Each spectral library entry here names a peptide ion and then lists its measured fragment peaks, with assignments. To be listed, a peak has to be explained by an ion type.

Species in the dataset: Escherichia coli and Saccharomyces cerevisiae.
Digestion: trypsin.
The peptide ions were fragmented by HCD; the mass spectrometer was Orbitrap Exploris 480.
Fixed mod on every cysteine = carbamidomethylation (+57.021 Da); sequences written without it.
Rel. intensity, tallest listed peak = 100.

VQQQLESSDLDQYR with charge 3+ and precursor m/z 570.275
<peaks>
x 136.076, rel 6, label immonium Y
x 147.077, rel 7, label internal-SS-CO
x 157.060, rel 11, label internal-SS-H2O
x 158.092, rel 6, label y1-NH3
x 175.071, rel 9, label internal-SS
x 175.119, rel 23, label y1
x 199.072, rel 7, label internal-ES-H2O
x 203.067, rel 7, label internal-SD
x 211.106, rel 11, label b2-NH3
x 217.082, rel 5, label internal-ES
x 228.134, rel 40, label b2
x 243.134, rel 10, label internal-LE
x 257.124, rel 33, label internal-QQ
x 272.088, rel 10, label internal-SSD-H2O
x 290.099, rel 9, label internal-SSD
x 321.158, rel 8, label y2-NH3
x 338.182, rel 22, label y2
x 347.681, rel 5, label y5 2+
x 356.192, rel 20, label b3
x 370.208, rel 5, label internal-QQL
x 385.182, rel 7, label internal-QQQ
x 449.213, rel 12, label y3-NH3
x 466.242, rel 63, label y3
x 484.251, rel 45, label b4
x 580.314, rel 9, label b5-NH3
x 581.266, rel 100, label y4
x 597.337, rel 24, label b5
x 694.352, rel 67, label y5
x 726.380, rel 8, label b6
x 796.379, rel 5, label b7-NH3
x 809.375, rel 48, label y6
x 896.411, rel 30, label y7
x 965.434, rel 10, label y8-H2O
x 966.425, rel 5, label y8-NH3
x 983.441, rel 58, label y8
x 1094.482, rel 11, label y9-H2O
x 1112.494, rel 12, label y9
</peaks>
Match probability: 99%

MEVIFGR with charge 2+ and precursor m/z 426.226
<peaks>
x 120.081, rel 93, label immonium F
x 233.096, rel 54, label a2
x 261.091, rel 90, label b2
x 379.211, rel 35, label y3
x 492.293, rel 57, label y4
x 591.360, rel 100, label y5
x 720.403, rel 47, label y6
</peaks>
Match probability: 99%

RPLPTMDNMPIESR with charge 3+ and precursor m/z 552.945
<peaks>
x 175.119, rel 8, label y1
x 183.149, rel 9, label internal-PL-CO
x 211.145, rel 5, label internal-PL
x 230.078, rel 5, label internal-DN
x 254.161, rel 7, label b2
x 262.152, rel 21, label y2
x 301.169, rel 26, label y5 2+
x 367.245, rel 14, label b3
x 391.194, rel 9, label y3
x 463.233, rel 5, label b8 2+
x 504.279, rel 13, label y4
x 565.342, rel 12, label b5
x 583.323, rel 3, label y5-H2O
x 584.310, rel 5, label y5-NH3
x 601.331, rel 100, label y5
x 696.382, rel 4, label b6
x 732.371, rel 5, label y6
x 811.413, rel 30, label b7
x 846.411, rel 6, label y7
x 907.455, rel 4, label b8-H2O
x 908.435, rel 6, label b8-NH3
x 925.458, rel 42, label b8
x 961.450, rel 4, label y8
x 1028.502, rel 11, label a9
x 1056.492, rel 7, label b9
</peaks>
Match probability: 99%